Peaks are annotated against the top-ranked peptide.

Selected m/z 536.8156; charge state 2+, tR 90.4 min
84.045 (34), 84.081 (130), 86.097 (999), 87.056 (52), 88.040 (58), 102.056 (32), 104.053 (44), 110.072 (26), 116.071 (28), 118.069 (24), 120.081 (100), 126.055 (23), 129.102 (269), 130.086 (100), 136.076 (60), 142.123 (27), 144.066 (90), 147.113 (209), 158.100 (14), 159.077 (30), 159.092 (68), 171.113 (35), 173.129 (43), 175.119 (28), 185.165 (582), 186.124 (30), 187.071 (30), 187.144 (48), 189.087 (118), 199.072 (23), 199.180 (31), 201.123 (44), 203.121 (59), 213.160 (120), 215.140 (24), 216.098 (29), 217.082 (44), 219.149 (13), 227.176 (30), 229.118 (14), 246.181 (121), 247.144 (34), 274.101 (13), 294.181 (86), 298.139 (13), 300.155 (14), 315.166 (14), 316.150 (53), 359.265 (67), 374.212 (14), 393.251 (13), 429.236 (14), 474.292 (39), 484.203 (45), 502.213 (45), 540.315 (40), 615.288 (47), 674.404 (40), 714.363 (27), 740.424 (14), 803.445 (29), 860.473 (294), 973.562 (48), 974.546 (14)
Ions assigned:
y(1): 147.113
y(2): 246.181
y(3): 359.265
y(4): 474.292
y(6): 674.404
y(7): 803.445
y(8): 860.473
y(9): 973.562
b(2): 213.160
b(7): 714.363
y(1)-H2O: 129.102
y(1)-NH3: 130.086
a(2): 185.165
internal GE-CO: 159.077
internal LG: 171.113
internal SL-CO: 173.129
internal GE: 187.071
internal ES-CO: 189.087
internal ES-H2O: 199.072
internal SL: 201.123
internal ES: 217.082
internal LD: 229.118
internal GES: 274.101
internal SLD-H2O: 298.139
internal LGE: 300.155
internal SLD: 316.150
internal SLDL: 429.236
Imm-E-H2O: 84.045
Imm-K-NH3: 84.081
Imm-L/I: 86.097
Imm-D: 88.040
Imm-E: 102.056
Candidate peptides:
* VLGESLDLVK [near certain, 99%]
Modified residues: none
Elemental formula: C48H85N11O16
Monoisotopic mass: 1071.6176 Da
Matched intensity: 75%
Bond coverage: 8 of 9
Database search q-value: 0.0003
Residues whose order the peaks leave open: S5-L6

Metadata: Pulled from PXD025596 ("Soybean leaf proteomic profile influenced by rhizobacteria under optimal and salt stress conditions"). The sample under study is from Glycine max. Sample details: material: leaf; setting: growth chamber, vermiculite; time: 28 days after planting. The protease used was trypsin. Recorded on Q Exactive HF.